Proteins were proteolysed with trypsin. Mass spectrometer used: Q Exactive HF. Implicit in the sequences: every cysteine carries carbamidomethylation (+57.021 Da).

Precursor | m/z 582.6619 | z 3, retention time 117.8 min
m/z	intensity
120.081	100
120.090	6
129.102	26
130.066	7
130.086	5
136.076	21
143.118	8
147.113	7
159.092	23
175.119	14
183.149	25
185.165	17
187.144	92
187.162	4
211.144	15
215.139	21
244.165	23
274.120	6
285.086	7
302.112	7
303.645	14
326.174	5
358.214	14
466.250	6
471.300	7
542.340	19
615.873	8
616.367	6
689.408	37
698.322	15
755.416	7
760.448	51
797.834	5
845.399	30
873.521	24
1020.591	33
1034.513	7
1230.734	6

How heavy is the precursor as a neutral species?
The value is 1744.964 Da, the product of (m/z − 1.00728) and 3.

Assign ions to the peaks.
147.11 [y1], 244.17 [y2], 471.30 [y4], 542.34 [y5], 689.41 [y6], 760.45 [y7], 873.52 [y8], 1020.59 [y9], 1230.73 [y11], 615.87 [y11^2+], 215.14 [b2], 129.10 [y1-18], 130.09 [y1-17], 187.14 [a2], 183.15 [PI-28 internal], 211.14 [PI internal], 274.12 [WD-28 internal], 302.11 [WD internal], 326.17 [DPI internal], 358.21 [PIF internal], 120.08 [F immonium], 159.09 [W immonium]

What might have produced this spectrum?
* TLWDPIFLAFAARPK, 0.99

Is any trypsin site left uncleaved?
No missed sites.